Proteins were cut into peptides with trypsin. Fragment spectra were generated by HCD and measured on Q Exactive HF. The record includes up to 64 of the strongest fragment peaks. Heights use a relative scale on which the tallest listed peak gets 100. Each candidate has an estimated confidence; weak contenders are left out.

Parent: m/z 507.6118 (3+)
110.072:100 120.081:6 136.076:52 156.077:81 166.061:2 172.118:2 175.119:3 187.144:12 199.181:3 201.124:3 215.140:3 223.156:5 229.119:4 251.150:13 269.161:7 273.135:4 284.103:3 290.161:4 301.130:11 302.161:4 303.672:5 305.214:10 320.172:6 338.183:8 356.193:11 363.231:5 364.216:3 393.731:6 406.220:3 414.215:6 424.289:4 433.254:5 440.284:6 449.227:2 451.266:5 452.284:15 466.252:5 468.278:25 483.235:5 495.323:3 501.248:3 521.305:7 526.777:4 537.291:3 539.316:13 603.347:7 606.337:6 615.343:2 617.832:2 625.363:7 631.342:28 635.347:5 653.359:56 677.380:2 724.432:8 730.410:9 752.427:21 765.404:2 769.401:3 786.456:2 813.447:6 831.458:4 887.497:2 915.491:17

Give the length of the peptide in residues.
Its length is 10 residues.

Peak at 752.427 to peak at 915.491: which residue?
A gap of 163.064 fits tyrosine (Y), residue mass 163.063.

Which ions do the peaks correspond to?
y1 156.077, y2 269.161, y3 356.193, y5 606.337, y5++ 303.672, y6 769.401, y7+++ 290.161, b1 452.284, b2 539.316, b3 653.359, b4 752.427, b5 915.491, b6++ 526.777, y2-H2O 251.150, y3-H2O 338.183, y4-H2O 451.266, b2-H2O 521.305, b3-H2O 635.347, b8-H2O++ 617.832, a1 424.289, a3 625.363, a4 724.432, a5 887.497, int LS 201.124, int YH-CO 273.135, int YH 301.130, int YHL 414.215, int YHLS 501.248, immonium H 110.072, immonium F 120.081, immonium Y 136.076, tag ion 305.214

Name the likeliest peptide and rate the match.
1) [TMTpro]-FSNVYHLSIH - high